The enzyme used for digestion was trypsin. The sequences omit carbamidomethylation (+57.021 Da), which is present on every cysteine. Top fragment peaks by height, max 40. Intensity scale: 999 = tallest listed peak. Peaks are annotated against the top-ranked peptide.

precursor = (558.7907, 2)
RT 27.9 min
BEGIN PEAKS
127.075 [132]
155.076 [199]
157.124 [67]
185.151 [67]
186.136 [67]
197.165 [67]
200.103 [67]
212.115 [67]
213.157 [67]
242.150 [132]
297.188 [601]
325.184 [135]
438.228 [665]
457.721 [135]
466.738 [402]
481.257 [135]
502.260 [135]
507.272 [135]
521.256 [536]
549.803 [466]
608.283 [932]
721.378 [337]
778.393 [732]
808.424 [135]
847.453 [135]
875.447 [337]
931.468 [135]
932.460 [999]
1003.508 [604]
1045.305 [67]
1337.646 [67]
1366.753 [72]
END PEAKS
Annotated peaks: {"932.460": "y(9)", "608.283": "y(5)", "778.393": "y(7)", "438.228": "y(8) 2+", "1003.508": "y(10)", "521.256": "y(4)", "549.803": "prec-H2O 2+", "466.738": "y(9) 2+", "721.378": "y(6)", "875.447": "y(8)", "502.260": "y(10) 2+", "242.150": "b(3)"}
Proposed peptide: IAGPGLSSCVR, 99%
Mods: only the fixed ones; Theoretical neutral mass: 1115.5757 Da; Bonds covered: 7 of 10